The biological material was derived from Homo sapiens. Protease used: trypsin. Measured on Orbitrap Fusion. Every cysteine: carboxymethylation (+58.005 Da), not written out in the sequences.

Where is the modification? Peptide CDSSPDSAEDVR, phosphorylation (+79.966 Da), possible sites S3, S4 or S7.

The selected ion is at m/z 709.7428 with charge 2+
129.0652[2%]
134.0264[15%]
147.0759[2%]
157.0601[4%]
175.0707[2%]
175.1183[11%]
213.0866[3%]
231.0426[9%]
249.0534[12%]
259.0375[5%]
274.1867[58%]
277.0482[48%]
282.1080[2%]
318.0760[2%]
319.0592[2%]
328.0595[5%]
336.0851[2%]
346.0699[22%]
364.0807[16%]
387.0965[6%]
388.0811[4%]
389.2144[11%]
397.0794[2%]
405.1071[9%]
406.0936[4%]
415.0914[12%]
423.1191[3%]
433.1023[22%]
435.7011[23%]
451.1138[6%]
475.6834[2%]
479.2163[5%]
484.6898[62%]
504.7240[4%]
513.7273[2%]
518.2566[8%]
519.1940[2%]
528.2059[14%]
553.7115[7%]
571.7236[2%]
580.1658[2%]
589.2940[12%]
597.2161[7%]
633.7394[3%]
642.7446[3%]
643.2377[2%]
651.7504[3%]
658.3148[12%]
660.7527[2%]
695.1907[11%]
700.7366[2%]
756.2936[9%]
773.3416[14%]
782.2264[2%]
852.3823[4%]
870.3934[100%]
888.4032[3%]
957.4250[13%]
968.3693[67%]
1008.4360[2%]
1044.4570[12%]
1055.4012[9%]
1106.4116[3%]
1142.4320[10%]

site: S7 | peptide: CDSSPDS(+79.97)AEDVR. Ion evidence (y8 2+ at 484.6898, y6 at 756.2936 and y8 at 968.3693) fits S7, not S4. For b3 at 364.0807, y8 2+ at 484.6898 and y8 at 968.3693, S7 gives a match and placement on S3 gives none.

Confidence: secure
Fragment ions: 870.39 y8-H3PO4, 968.37 y8, 484.69 y8 2+, 274.19 y2, 277.05 b2, 435.70 y8-H3PO4 2+, 346.07 b3-H2O, 433.10 b4-H2O, 364.08 b3, 134.03 a1, 528.21 y9 2+, 773.34 y7-H3PO4, 957.43 y9-H3PO4, 249.05 a2, 658.31 y6-H3PO4, 589.29 y5, 1044.46 y10-H3PO4, 695.19 internal PDS(+79.97)AED, 175.12 y1, 389.21 y3, 1142.43 y10, 1055.40 y9, 756.29 y6, 518.26 y4, 451.11 b4, 479.22 y9-H3PO4 2+, 259.04 b2-H2O, 157.06 internal SS-H2O, 213.09 internal PD, 423.12 a4, 336.09 a3, 475.68 y8-H2O 2+, 700.74 parent-H2O 2+, 660.75 parent-H3PO4 2+, 175.07 internal SS, 571.72 y10 2+, 147.08 internal SS-CO, 580.17 internal PDS(+79.97)AE, 519.19 y9-H2O 2+